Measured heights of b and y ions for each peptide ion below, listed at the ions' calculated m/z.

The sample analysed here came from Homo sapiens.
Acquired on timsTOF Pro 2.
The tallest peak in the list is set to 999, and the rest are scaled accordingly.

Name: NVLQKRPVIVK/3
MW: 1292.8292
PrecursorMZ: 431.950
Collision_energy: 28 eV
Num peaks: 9
246.181 218 y2
327.203 272 b3
484.324 999 y8^2+
540.866 681 y9^2+
555.386 436 y5
574.369 554 b10^2+
590.400 236 y10^2+
711.488 372 y6
839.583 536 y7

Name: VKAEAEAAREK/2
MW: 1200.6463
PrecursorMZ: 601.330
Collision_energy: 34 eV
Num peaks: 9
299.208 894 b3
432.257 175 y3
503.294 421 y4
574.331 701 y5
628.330 473 b6
703.373 999 y6
774.410 456 y7
903.453 876 y8
974.490 999 y9

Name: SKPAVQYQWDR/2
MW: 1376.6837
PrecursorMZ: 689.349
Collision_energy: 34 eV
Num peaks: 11
290.146 749 y2
384.224 733 b4
476.225 183 y3
604.284 433 y4
611.351 216 b6
767.347 999 y5
895.406 366 y6
994.474 849 y7
1065.511 350 y8
1162.564 899 y9
1203.579 366 b10

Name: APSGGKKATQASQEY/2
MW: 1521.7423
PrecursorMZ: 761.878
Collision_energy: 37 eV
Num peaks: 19
311.124 338 y2
370.172 774 b5
439.182 324 y3
498.267 549 b6
526.214 816 y4
597.251 155 y5
626.362 155 b7
697.399 338 b8
725.310 999 y6
798.447 169 b9
897.395 295 y8
926.505 408 b10
997.543 872 b11
1025.490 633 y9
1084.575 141 b12
1210.606 155 y11
1212.633 943 b13
1267.628 464 y12
1354.660 380 y13

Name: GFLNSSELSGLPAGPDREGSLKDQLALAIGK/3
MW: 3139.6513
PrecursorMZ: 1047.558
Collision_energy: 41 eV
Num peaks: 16
317.218 735 y3
318.181 108 b3
388.255 225 y4
519.256 999 b5
572.377 362 y6
606.288 421 b6
657.393 676 y13^2+
848.415 460 b8
934.515 793 y18^2+
992.468 108 b10
1018.560 558 y20^2+
1103.613 225 y22^2+
1147.129 206 y23^2+
1355.224 98 y27^2+
1412.246 108 y28^2+
1469.269 98 b29^2+

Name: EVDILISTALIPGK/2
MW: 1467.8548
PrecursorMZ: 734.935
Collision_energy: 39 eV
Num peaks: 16
204.134 372 y2
301.187 964 y3
344.145 999 b3
414.271 489 y4
457.229 344 b4
570.313 76 b5
598.392 83 y6
683.397 407 b6
699.440 338 y7
770.429 179 b7
786.472 303 y8
899.556 365 y9
942.514 289 b9
1012.640 179 y10
1125.724 255 y11
1240.751 282 y12